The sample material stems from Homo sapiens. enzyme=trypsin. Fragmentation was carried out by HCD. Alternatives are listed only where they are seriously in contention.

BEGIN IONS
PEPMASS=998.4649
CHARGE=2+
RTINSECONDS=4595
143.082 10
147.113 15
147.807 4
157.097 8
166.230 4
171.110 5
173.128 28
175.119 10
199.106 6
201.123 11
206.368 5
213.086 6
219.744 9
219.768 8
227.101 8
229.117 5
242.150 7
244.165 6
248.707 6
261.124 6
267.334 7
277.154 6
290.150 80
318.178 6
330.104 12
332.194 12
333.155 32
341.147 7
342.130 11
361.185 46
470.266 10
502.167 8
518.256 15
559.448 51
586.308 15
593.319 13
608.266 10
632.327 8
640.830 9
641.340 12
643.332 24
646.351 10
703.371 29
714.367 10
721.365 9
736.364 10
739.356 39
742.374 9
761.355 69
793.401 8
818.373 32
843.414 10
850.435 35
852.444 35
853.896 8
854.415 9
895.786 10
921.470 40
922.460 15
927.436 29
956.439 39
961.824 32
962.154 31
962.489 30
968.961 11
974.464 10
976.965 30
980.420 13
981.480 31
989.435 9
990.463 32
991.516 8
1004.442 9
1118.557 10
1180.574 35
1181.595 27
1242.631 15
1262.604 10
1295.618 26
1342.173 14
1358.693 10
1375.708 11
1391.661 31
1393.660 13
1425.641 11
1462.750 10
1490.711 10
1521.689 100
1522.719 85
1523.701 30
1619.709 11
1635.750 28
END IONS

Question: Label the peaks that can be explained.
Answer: 1521.689 y14 | 290.150 b2 | 761.355 y14(2+) | 361.185 b3 | 921.470 y9 | 850.435 y8 | 1180.574 y11 | 333.155 internal-FAN | 818.373 y15(2+) | 927.436 y17(2+) | 703.371 y7 | 1635.750 y15 | 1295.618 y12 | 147.113 y1 | 518.256 y5 | 332.194 y3 | 342.130 internal-PED | 201.123 y2-17 | 646.351 y6 | 143.082 b1 | 853.896 y16(2+) | 341.147 internal-NPE | 318.178 internal-VAF

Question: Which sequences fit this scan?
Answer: (carb)-VFANPEDC(cam)VAFGKGENAK
Match probability: 99%

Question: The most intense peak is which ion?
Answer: m/z 1521.689 is identified as y14, representing the last 14 residues (PEDCVAFGKGENAK), charge 1+.

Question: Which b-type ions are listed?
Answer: b1, b2 and b3.

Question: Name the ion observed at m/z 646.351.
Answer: m/z 646.351 is labelled y6, which refers to the last 6 residues (KGENAK), charge 1+.